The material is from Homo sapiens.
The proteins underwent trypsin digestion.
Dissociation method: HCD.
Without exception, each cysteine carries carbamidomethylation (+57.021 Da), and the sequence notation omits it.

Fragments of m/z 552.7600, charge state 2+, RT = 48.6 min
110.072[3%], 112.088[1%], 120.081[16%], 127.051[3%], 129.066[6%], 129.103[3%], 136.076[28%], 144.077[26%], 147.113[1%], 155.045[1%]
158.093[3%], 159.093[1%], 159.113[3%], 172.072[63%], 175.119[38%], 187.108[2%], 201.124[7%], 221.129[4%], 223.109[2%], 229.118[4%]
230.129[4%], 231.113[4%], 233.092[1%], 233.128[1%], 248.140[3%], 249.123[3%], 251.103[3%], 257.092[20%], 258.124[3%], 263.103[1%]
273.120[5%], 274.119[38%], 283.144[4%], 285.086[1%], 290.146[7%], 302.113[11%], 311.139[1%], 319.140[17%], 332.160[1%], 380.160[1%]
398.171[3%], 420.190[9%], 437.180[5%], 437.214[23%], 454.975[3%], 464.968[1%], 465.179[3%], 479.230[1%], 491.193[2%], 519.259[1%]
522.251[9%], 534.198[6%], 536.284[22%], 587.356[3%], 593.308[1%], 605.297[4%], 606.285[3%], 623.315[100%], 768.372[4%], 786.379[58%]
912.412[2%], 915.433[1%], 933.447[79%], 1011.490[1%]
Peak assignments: 175.12 y1; 290.15 y2; 437.21 y3; 536.28 y4; 623.32 y5; 786.38 y6; 933.45 y7; 172.07 b1; 319.14 b2; 158.09 y1-NH3; 273.12 y2-NH3; 420.19 y3-NH3; 519.26 y4-NH3; 606.29 y5-NH3; 768.37 y6-H2O; 915.43 y7-H2O; 302.11 b2-NH3; 465.18 b3-NH3; 144.08 a1; 159.11 internal SV-CO; 187.11 internal SV; 223.11 internal YS-CO; 233.09 internal YS-H2O; 251.10 internal YS; 263.10 internal FD; 283.14 internal FY-CO; 311.14 internal FY; 380.16 internal FYS-H2O; 398.17 internal FYS; 112.09 immonium R-NH3; 120.08 immonium F; 136.08 immonium Y
Call: [+43.0058]-QFYSVFDR (very high, 99%)
Modified residues: carbamylation on the N-terminus
Chemical formula: C51H69N13O15
Theoretical neutral mass: 1103.5036 Da
Error: +1.7 ppm
Bonds covered: 7 of 7
Residues the ladder does not order: none